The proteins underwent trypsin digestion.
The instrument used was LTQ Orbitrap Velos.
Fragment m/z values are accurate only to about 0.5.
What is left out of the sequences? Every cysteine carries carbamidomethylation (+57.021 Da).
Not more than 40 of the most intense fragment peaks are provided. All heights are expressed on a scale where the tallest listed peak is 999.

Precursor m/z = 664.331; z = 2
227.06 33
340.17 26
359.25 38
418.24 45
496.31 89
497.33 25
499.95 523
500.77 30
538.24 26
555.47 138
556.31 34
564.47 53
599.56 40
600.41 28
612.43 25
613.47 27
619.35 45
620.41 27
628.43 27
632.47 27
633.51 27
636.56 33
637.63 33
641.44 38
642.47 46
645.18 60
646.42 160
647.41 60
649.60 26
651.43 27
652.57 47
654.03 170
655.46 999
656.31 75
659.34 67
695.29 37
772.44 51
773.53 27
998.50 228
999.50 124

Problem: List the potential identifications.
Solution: EAEPEIYHAIR
Confidence in the match: 0.99
Next best: none

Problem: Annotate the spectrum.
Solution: y(3) = 359.25, y(4) = 496.31, y(4) M+1 = 497.33, y(8)(2+) = 499.95, b(5)-H2O = 538.24, y(9)-H2O(2+) = 555.47, y(9)(2+) = 564.47, b(6)-H2O = 651.43, parent-H2O(2+) = 655.46, y(5) = 659.34, y(6) = 772.44, y(6) M+1 = 773.53, y(8) = 998.50, y(8) M+1 = 999.50

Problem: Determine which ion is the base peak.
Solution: The ion parent-H2O(2+) gives the peak at m/z 655.46; it corresponds to the whole peptide after loss of water.

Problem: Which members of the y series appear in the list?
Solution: y3, y4, y5, y6, y8 and y9.

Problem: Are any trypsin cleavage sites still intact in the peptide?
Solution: There are none.